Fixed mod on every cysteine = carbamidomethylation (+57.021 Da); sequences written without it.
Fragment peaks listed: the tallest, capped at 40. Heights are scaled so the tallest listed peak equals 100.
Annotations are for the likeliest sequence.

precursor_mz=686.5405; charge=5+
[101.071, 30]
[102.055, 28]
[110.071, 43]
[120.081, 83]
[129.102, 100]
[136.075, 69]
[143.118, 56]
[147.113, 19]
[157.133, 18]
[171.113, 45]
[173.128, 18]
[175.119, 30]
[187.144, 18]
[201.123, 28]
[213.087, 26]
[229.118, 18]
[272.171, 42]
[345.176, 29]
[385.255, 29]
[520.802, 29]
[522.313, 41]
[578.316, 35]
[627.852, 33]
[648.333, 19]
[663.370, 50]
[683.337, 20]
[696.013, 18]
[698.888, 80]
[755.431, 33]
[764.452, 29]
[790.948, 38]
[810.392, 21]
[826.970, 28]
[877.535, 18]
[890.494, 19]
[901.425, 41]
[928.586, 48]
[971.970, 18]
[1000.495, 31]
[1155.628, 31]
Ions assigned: {"175.119": "y1 +R", "901.425": "y7", "1000.495": "y8 +V", "213.087": "b2 +[Gln->pyro-Glu]-QT", "810.392": "b21 3+", "101.071": "immonium Q", "102.055": "immonium E", "110.071": "immonium H", "120.081": "immonium F"}
Assignment: [Gln->pyro-Glu]-QTVEAM[Oxidation]KTILDDLRTEDHFSVVDFNHNVR
Match confidence: low, 60%
Could also be: anything else [low, 40%]
Measured neutral mass: 3427.666 Da

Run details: Digestion: trypsin. Spectrometer: Q Exactive HF-X.